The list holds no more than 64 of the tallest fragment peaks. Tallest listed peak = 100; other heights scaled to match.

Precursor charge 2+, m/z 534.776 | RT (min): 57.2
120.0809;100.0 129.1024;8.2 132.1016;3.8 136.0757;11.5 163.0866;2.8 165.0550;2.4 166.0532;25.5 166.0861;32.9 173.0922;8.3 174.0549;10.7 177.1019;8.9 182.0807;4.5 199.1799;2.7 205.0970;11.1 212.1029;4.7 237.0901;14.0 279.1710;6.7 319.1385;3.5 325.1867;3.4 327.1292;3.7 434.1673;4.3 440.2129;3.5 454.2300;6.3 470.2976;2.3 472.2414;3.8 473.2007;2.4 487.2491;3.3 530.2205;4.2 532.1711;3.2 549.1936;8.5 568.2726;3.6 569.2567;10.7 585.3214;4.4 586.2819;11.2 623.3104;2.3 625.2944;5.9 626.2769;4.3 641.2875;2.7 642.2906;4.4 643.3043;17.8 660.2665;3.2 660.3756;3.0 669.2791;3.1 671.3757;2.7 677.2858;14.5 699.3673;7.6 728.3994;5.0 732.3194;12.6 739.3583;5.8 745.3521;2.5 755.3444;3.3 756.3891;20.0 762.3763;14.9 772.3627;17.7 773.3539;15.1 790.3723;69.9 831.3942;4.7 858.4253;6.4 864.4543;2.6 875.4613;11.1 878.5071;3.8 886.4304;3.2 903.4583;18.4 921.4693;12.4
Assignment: FGNDDKLIF (prob. 99%)
Modifications: none | Chemical formula: C50H73N11O15 | Monoisotopic mass: 1067.5288 Da | Cleavages seen: 8 of 8 | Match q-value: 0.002 | Source protein: Lipopolysaccharide-responsive and beige-like anchor protein (LRBA, P50851) | Protein's organism: Homo sapiens | Observed mass: 1067.537 Da
Peak labels: immonium F at 120.0809, y1+ at 166.0861, a2+ at 177.1019, b2+ at 205.0970, y2+ at 279.1710, b3+ at 319.1385, b4+ at 434.1673, int DKLI at 470.2976, int DDKL at 472.2414, int NDDK at 473.2007, b5-NH3+ at 532.1711, b5+ at 549.1936, b6-NH3+ at 660.2665, b6+ at 677.2858, a7+ at 762.3763, b7-H2O+ at 772.3627, b7-NH3+ at 773.3539, b7+ at 790.3723, y7+ at 864.4543, a8+ at 875.4613, b8-NH3+ at 886.4304, b8+ at 903.4583, y8+ at 921.4693

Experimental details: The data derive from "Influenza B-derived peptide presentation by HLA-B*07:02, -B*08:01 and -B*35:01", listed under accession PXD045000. Sample organism: Homo sapiens. Conditions of this sample: strain: C1R.B*35:01; material: B-lymphoblastoid cells; genotype: transfected with HLA-B*35:01; treatment: uninfected; extract: HLA class I peptides immunopurified with W6/32 antibody; fraction: pool 7. Digestion protocol: none (no protease). MS used: Q Exactive.